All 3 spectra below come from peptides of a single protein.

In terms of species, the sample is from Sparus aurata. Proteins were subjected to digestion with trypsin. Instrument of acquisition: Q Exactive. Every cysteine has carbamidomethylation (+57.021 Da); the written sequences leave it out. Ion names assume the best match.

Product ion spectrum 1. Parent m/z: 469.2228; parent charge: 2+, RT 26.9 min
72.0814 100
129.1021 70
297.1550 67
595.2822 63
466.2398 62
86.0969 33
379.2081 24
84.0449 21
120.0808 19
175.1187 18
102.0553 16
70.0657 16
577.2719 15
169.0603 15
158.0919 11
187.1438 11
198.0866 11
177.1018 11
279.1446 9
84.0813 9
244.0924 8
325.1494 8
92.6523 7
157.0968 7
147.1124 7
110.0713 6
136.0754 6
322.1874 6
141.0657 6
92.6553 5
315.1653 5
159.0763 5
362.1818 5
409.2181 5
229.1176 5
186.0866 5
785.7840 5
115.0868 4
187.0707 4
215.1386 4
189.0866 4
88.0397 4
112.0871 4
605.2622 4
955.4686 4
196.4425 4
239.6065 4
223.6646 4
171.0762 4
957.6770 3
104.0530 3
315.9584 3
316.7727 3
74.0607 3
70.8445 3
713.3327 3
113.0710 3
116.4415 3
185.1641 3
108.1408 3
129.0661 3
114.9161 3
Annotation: [(175.1187, "y(1) +R"), (322.1874, "y(2) +F"), (379.2081, "y(3) +G"), (466.2398, "y(4) +S"), (595.2822, "y(5) +E"), (187.0707, "b(2) +EG"), (244.0924, "b(3) +G"), (158.0919, "y(1)-17"), (362.1818, "y(3)-17"), (577.2719, "y(5)-18"), (169.0603, "b(2)-18"), (325.1494, "b(4)-18"), (102.0553, "a(1)"), (159.0763, "a(2)"), (129.1021, "internal GV-28"), (157.0968, "internal GV"), (229.1176, "internal VE"), (72.0814, "immonium V"), (84.0449, "immonium E-18"), (112.0871, "immonium R-17"), (120.0808, "immonium F")]
Ranked matches: {"EGGVESGFR": "99%"}

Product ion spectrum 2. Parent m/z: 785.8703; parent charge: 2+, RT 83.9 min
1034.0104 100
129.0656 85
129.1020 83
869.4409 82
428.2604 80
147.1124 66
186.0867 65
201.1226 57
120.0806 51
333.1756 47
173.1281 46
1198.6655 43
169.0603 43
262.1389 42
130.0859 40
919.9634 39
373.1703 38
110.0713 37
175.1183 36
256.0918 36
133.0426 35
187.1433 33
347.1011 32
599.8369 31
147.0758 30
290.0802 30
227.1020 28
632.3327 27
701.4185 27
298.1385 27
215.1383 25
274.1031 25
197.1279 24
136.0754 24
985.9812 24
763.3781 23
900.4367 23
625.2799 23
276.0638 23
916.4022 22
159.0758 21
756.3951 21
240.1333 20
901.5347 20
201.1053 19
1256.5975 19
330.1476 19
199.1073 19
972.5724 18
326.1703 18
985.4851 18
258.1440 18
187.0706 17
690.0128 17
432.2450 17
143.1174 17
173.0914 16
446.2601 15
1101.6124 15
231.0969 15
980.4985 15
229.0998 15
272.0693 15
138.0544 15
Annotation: [(147.1124, "y(1) +K"), (333.1756, "y(3) +GE"), (446.2601, "y(4) +I"), (632.3327, "y(5) +W"), (763.3781, "y(6) +M"), (900.4367, "y(7) +H"), (1256.5975, "y(11)"), (186.0867, "b(2) +GQ"), (129.1020, "y(1)-18"), (130.0859, "y(1)-17"), (258.1440, "y(2)-18"), (169.0603, "b(2)-17"), (110.0713, "immonium H")]
Ranked matches: {"GQEGADLHMWIGEK": "99%"}
Likely interfering peptide: VTGDPEATVGLVAVDK (2+, m/z 785.92): b(2) 201.1226, y(2) 262.1389, b(4) 373.1703, y(4) 432.2450, y(7) 701.4185, y(9) 901.5347, y(10) 972.5724, y(11) 1101.6124, y(12) 1198.6655

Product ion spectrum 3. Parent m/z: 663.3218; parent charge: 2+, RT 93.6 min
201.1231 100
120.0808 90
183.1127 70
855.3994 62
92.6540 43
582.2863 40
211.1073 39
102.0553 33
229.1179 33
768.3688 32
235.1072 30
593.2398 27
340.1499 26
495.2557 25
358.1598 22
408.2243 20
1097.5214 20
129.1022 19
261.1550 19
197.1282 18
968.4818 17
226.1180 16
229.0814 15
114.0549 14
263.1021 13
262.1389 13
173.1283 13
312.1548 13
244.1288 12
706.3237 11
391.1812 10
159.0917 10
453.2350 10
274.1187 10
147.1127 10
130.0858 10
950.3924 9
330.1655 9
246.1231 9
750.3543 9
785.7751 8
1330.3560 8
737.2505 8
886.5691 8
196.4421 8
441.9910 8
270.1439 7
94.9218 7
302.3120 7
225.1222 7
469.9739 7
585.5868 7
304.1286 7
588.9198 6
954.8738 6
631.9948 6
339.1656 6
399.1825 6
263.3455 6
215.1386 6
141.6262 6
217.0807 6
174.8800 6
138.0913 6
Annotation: [(147.1127, "y(1) +K"), (261.1550, "y(2) +N"), (408.2243, "y(3) +F"), (495.2557, "y(4) +S"), (582.2863, "y(5) +S"), (768.3688, "y(6) +W"), (855.3994, "y(7) +S"), (968.4818, "y(8) +L"), (1097.5214, "y(9) +E"), (229.1179, "b(2) +EV"), (358.1598, "b(3) +E"), (129.1022, "y(1)-18"), (130.0858, "y(1)-17"), (244.1288, "y(2)-17"), (750.3543, "y(6)-18"), (211.1073, "b(2)-18"), (340.1499, "b(3)-18"), (453.2350, "b(4)-18"), (102.0553, "a(1)"), (201.1231, "a(2)"), (330.1655, "a(3)"), (235.1072, "internal SF"), (246.1231, "internal SW-28"), (274.1187, "internal SW"), (120.0808, "immonium F"), (159.0917, "immonium W")]
Ranked matches: {"EVELSWSSFNK": "99%"}

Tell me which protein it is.
Macrophage-capping protein (CAPG, A0A671VU84).

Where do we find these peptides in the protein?
GQEGADLHMWIGEK (71-84), EGGVESGFR (134-142), EVELSWSSFNK (166-176).

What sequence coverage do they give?
Coverage 9% (34/361 residues).